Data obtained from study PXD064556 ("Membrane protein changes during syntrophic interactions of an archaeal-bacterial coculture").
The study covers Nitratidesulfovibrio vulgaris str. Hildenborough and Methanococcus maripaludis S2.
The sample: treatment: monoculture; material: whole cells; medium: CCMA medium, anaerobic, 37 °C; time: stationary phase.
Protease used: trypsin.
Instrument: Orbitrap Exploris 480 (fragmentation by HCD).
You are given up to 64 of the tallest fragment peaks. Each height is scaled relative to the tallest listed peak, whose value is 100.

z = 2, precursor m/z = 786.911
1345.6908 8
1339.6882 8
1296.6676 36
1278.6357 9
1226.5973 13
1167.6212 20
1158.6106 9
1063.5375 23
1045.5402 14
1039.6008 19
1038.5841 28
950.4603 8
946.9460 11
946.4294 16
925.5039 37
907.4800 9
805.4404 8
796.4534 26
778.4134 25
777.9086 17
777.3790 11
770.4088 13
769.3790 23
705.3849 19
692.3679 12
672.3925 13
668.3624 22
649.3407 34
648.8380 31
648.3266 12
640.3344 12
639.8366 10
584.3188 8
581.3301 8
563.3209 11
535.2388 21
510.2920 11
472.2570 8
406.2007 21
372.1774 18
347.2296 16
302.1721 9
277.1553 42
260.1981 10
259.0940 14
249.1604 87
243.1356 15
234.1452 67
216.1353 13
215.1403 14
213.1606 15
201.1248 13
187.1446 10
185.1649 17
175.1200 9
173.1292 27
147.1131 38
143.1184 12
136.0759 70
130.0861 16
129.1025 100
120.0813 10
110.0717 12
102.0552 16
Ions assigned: 129.1025 y1-H2O; 249.1604 a2; 136.0759 immonium Y; 234.1452 y2; 277.1553 b2; 147.1131 y1; 925.5039 y8; 1296.6676 y11; 649.3407 y11²⁺ isotope; 648.8380 y11²⁺; 1038.5841 y9; 173.1292 int. IS-CO; 796.4534 y7; 778.4134 p-H2O²⁺ isotope; 1063.5375 b9; 668.3624 y6; 535.2388 b4; 406.2007 b3; 1167.6212 y10; 705.3849 y12²⁺; 372.1774 int. LEE; 777.9086 p-H2O²⁺; 347.2296 y3; 102.0552 immonium E; 130.0861 y1-NH3; 243.1356 int. LE; 215.1403 int. LE-CO; 259.0940 int. EE; 201.1248 int. IS; 1226.5973 b10; 216.1353 y2-H2O; 648.3266 b5; 640.3344 y11-NH3²⁺; 563.3209 y5-H2O; 777.3790 b6; 510.2920 y4; 639.8366 y11-H2O²⁺; 907.4800 y8-H2O; 1339.6882 b11; 584.3188 y10²⁺; 581.3301 y5
Proposed peptide: YLEELEKSAYISK
Conf.: 99%
Matched intensity: 79%
Bonds covered: 12 of 12
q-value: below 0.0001
Protein's organism: Methanococcus maripaludis